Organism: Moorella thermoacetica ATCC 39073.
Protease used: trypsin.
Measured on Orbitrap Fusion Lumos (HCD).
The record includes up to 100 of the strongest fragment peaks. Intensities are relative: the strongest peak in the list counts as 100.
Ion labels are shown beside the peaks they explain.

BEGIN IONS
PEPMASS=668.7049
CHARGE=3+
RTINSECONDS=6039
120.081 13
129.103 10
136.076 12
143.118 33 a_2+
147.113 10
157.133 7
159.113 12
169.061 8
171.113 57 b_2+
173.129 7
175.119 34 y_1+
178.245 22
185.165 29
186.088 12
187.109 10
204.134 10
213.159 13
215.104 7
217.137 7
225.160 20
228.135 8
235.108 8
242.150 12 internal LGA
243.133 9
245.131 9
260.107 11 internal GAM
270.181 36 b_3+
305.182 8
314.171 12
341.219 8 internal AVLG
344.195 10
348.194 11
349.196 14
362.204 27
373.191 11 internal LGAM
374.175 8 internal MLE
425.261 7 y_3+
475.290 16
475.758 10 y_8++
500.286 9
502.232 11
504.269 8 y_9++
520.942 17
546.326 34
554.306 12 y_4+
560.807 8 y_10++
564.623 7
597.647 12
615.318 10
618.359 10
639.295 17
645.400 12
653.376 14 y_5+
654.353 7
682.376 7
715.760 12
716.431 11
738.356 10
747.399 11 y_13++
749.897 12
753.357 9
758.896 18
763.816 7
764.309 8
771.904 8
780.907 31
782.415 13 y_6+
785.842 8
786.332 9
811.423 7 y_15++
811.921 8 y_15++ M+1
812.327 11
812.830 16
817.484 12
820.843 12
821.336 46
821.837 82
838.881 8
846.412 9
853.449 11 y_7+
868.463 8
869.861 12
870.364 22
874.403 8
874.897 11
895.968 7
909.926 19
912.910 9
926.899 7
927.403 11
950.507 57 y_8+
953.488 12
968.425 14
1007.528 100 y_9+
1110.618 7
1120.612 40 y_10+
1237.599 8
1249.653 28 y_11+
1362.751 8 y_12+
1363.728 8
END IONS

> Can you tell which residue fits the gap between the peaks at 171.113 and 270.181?
It works out to 99.068, which fits valine (V) (residue mass 99.068).

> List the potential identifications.
VAVLGAMLELGPAEVELHR
Probability correct: 99%

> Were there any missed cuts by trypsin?
No, none.

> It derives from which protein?
UDP-N-acetylmuramoyl-tripeptide--D-alanyl-D-alanine ligase (murF, Q2RK83), residues 364 to 382 (other genes whose proteins hold it: 1).